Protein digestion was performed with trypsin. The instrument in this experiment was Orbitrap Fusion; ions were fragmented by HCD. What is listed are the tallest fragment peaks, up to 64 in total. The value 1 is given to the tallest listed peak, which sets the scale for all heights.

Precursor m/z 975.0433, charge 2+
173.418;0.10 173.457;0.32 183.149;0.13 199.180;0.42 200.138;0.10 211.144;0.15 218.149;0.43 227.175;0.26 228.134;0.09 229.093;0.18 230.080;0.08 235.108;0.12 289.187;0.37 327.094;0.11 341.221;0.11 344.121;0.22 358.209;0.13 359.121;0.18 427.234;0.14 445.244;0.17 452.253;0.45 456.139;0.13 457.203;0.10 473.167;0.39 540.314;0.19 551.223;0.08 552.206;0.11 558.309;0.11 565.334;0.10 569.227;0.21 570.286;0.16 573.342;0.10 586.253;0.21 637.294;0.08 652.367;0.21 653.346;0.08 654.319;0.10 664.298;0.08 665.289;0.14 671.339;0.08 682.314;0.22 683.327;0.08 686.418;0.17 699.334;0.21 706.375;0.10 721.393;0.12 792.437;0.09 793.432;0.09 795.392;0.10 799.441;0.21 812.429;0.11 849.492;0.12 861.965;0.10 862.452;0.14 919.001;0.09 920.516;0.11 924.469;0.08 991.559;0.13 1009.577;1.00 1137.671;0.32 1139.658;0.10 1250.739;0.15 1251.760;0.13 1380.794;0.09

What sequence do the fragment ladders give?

Precursor neutral mass is 1948.072 Da (m/z 975.0433, charge state 2+).

y series, read from the C-terminus, beginning at water plus a proton (19.018):
y2 218.149: +199.131 = a gap that could be A + K
y3 289.187: +71.038 = A
y4 452.253: +163.066 = Y
y5 565.334: +113.081 = L/I
y6 652.367: +87.033 = S
y7 799.441: +147.074 = F
y9 1009.577: +210.136 = a gap that could be L/I + P
y10 1137.671: +128.094 = K
y11 1250.739: +113.068 = L/I
The last y ion falls 698.34 short of MH+, which corresponds to unidentified residues

b ladder (N-terminus first), start = proton (1.007):
b2 227.175: +226.168 = perhaps L/I + L/I
b3 341.221: +114.046 = N
b5 570.286: +229.065 = a gap that could be D + N
b6 699.334: +129.048 = E
b7 812.429: +113.095 = L/I

The steps fix {226.168}N{229.065}ELK{210.136}FSLYA{199.131}, where a mass stands for residues that they leave open. L is written for L/I.

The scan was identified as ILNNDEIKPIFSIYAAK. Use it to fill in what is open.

Gap 226.168 -> IL (226.168)
Gap 229.065 -> ND (229.070)
Gap 210.136 -> PI (210.137)
Gap 199.131 -> AK (199.132)
Total: 1948.067 Da calculated, 1948.072 Da from the precursor.

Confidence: almost certain
Peak assignments: 1009.577 (y_9), 452.253 (y_4), 218.149 (y_2), 199.180 (a_2), 473.167 (internal NNDE), 289.187 (y_3), 1137.671 (y_10), 227.175 (b_2), 682.314 (b_6-NH3), 344.121 (internal NND), 699.334 (b_6), 652.367 (y_6), 799.441 (y_7), 359.121 (internal NDE), 229.093 (internal NN), 445.244 (internal PIFS), 570.286 (b_5), 211.144 (internal PI), 1250.739 (y_11), 991.559 (y_9-H2O), 183.149 (internal PI-CO), 721.393 (internal PIFSIY), 235.108 (internal FS), 341.221 (b_3), 812.429 (b_7), 200.138 (y_2-H2O), 565.334 (y_5), 861.965 (y_15^2+), 795.392 (b_7-NH3), 457.203 (internal LNND), 228.134 (internal LN), 230.080 (internal ND), 671.339 (a_6)